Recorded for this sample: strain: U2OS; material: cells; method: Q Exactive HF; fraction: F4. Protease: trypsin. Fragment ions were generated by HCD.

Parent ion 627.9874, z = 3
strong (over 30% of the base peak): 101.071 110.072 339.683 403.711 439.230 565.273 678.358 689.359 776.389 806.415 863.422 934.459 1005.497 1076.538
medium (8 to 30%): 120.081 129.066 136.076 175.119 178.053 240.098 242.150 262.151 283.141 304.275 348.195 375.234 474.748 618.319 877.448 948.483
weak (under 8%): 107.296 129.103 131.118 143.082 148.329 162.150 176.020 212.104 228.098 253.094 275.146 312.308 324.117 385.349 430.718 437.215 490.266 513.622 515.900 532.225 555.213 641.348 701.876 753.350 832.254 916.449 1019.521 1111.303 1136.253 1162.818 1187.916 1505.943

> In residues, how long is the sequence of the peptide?
Peptide length = 18 residues.

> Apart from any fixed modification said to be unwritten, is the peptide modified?
No modifications to list.

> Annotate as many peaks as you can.
175.119 y1, 262.151 y2, 375.234 y3, 490.266 y4, 618.319 y5, 689.359 y6, 776.389 y7, 863.422 y8, 934.459 y9, 1005.497 y10, 1076.538 y11, 253.094 b2, 437.215 b4, 565.273 b5, 283.141 b5^2, 678.358 b6, 339.683 b6^2, 806.415 b7, 403.711 b7^2, 877.448 b8, 439.230 b8^2, 948.483 b9, 474.748 b9^2, 1019.521 b10, 916.449 y9-18, 430.718 b8-17^2, 143.082 internal-AA, 242.150 internal-QL, 101.071 Q immonium, 110.072 H immonium

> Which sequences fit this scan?
HDLAQLQAAASSAQDLSR
Confidence in the match: 0.99

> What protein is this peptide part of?
Probable ATP-dependent RNA helicase DHX34 (DHX34, Q14147), residues 777 to 794.

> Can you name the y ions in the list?
y1, y2, y3, y4, y5, y6, y7, y8, y9, y10 and y11.

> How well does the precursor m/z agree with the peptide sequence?
The theoretical value, m/z 627.9853, yields a relative error of +3.4 ppm.

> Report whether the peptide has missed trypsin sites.
There are none.